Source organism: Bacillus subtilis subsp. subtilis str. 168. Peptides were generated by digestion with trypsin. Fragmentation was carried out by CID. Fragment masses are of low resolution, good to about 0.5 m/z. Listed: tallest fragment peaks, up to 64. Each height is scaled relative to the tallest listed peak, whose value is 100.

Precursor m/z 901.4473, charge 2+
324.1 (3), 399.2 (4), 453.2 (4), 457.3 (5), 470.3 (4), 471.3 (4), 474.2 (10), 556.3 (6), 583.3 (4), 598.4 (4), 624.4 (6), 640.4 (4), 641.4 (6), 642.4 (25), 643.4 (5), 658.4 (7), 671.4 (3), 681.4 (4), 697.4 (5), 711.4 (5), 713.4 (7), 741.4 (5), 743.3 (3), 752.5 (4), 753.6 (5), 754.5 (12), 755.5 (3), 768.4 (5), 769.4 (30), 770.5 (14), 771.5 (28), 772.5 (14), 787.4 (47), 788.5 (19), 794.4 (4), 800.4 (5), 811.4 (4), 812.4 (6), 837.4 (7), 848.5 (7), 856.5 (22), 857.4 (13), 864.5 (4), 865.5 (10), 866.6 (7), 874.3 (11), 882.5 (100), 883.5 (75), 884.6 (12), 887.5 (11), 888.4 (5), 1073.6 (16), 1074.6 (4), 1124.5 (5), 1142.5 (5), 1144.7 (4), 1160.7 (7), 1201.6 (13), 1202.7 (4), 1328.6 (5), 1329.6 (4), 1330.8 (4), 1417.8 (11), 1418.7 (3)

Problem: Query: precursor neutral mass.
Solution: It comes to 1800.880 Da, via (m/z − 1.00728) × 2.

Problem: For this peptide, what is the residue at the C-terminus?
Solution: Lysine, symbol K.

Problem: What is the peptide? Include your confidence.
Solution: IGTISEGAGESSAPAPTEK - 99%

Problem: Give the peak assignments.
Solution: 474.2 (y4) | 642.4 (y6) | 713.4 (y7) | 800.4 (y8) | 887.5 (y9) | 1073.6 (y11) | 1144.7 (y12) | 1201.6 (y13) | 1417.8 (y15) | 658.4 (b7) | 1160.7 (b13) | 1328.6 (b15) | 457.3 (y4-NH3) | 624.4 (y6-H2O) | 583.3 (b6-H2O) | 640.4 (b7-H2O) | 711.4 (b8-H2O) | 768.4 (b9-H2O) | 1142.5 (b13-H2O) | 643.4 (y6 isotope) | 888.4 (y9 isotope) | 1074.6 (y11 isotope) | 1202.7 (y13 isotope) | 1329.6 (b15 isotope) | 1418.7 (y15 isotope)

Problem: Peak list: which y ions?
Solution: y4, y6, y7, y8, y9, y11, y12, y13 and y15.

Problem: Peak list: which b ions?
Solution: b7, b13 and b15.